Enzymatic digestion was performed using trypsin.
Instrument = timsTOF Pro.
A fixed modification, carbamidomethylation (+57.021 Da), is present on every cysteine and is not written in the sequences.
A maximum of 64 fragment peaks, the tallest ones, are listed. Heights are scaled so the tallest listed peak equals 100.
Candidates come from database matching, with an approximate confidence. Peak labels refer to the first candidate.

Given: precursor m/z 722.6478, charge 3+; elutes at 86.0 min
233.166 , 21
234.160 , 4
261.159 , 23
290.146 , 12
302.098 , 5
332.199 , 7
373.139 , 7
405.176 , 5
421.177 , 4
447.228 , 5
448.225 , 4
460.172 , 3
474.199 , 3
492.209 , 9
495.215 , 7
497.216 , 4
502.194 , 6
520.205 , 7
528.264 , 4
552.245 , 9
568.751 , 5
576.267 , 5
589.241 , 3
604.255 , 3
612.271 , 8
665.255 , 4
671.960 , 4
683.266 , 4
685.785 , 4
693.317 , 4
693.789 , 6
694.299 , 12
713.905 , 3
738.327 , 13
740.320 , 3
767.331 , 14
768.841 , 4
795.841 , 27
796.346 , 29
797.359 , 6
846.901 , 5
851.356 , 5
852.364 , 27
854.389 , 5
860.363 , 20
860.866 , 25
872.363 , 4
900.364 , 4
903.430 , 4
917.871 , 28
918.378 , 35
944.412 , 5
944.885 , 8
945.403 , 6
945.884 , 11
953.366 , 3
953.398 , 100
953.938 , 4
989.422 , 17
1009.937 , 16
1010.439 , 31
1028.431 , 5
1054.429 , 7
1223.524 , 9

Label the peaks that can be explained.
290.146 y2; 405.176 y3; 552.245 y4; 738.327 y5; 852.364 y6; 989.422 y7; 495.215 y7^2; 568.751 y8^2; 1223.524 y9; 612.271 y9^2; 693.789 y10^2; 767.331 y11^2; 795.841 y12^2; 860.363 y13^2; 917.871 y14^2; 953.398 y15^2; 1009.937 y16^2; 261.159 b2; 332.199 b3; 447.228 b4; 576.267 b5; 851.356 y13-H2O^2; 944.885 y15-NH3^2; 233.166 a2; 302.098 int(DEG); 796.346 y12^2 isotope; 860.866 y13^2 isotope; 918.378 y14^2 isotope; 1010.439 y16^2 isotope

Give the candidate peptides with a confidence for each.
1. FLADEGFYSFHNWFDDR: 99%

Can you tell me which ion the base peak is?
m/z 953.398 = y15^2; the last 15 residues (ADEGFYSFHNWFDDR), charge 2+.

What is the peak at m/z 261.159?
Ion b2 is the peak at m/z 261.159: the first 2 residues (FL), charge 1+.

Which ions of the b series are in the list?
b2, b3, b4 and b5.

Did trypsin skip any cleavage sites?
None.